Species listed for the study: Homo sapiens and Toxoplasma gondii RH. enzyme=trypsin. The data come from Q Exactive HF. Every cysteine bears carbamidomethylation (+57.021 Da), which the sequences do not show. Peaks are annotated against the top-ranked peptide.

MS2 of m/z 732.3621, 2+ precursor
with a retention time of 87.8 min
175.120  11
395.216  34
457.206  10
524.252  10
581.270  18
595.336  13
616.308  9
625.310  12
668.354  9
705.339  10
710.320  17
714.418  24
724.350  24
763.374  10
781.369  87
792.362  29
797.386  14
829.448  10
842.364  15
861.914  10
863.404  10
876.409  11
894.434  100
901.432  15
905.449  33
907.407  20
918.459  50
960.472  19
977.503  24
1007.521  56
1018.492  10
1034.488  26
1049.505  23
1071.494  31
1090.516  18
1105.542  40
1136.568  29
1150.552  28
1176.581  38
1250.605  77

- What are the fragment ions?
  175.120,y1 +R
524.252,y4 +YDA
581.270,y5 +G
710.320,y6 +E
894.434,y8 +IA
1007.521,y9 +I
1136.568,y10 +E
1250.605,y11 +N
457.206,b4

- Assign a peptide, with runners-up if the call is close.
    NVNEIIAEGYDAR, probability 99%

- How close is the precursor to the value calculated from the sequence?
  The theoretical m/z is 732.3599, which gives an error of +3.0 ppm.

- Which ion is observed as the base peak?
  That peak, m/z 894.434, is y8: the last 8 residues (IAEGYDAR), charge 1+.

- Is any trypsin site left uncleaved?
  None.

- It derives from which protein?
  Bromodomain domain-containing protein (BN1205_081630, B9QEX3, Toxoplasma gondii), residues 1341 to 1353.